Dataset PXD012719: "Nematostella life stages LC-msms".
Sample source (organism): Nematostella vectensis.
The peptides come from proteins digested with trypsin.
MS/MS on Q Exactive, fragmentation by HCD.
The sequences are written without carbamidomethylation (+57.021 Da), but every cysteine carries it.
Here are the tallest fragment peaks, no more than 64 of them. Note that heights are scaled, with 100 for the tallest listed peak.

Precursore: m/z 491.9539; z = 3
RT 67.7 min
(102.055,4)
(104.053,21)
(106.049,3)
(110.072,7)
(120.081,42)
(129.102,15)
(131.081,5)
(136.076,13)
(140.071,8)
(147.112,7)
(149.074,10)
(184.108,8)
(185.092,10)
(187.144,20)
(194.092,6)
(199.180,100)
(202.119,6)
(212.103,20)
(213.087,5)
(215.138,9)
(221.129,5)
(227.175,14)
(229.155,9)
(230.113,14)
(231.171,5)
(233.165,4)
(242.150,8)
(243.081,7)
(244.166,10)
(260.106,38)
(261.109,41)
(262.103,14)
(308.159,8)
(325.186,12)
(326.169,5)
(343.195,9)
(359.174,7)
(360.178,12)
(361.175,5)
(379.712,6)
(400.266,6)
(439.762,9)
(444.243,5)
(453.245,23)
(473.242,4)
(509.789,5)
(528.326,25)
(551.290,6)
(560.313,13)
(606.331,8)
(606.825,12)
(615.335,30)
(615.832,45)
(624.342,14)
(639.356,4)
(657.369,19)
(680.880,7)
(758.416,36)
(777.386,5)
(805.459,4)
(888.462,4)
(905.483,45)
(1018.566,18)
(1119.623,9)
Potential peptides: {"LIQTIFTEQRPK": "almost certain"}
Modifications: none
Elemental formula: C67H112N18O19
Theoretical neutral mass: 1472.8351 Da
Precursor error: +3.2 ppm
Intensity explained: 67%
Source protein: Vitellogenin (NEMVEDRAFT_v1g205229, A7S177)
Protein's organism: Nematostella vectensis
Neutral mass: 1472.840 Da
Peptide ends: one end was not made by the enzyme
Order taken from the database: none
What each peak is: y1 at 147.112, y2 at 244.166, y3 at 400.266, y4 at 528.326, y5 at 657.369, y6 at 758.416, y6++ at 379.712, y7 at 905.483, y7++ at 453.245, y8 at 1018.566, y8++ at 509.789, y9 at 1119.623, y9++ at 560.313, y10++ at 624.342, y11++ at 680.880, b2 at 227.175, y1-H2O at 129.102, y5-H2O at 639.356, y7-NH3 at 888.462, y7-H2O++ at 444.243, y10-H2O++ at 615.335, y10-NH3++ at 615.832, a2 at 199.180, int. TI-CO at 187.144, int. QT-CO at 202.119, int. QT-H2O at 212.103, int. TI at 215.138, int. QT at 230.113, int. IQ at 242.150, int. IQT-H2O at 325.186, int. IQT at 343.195, E immonium at 102.055, F immonium at 120.081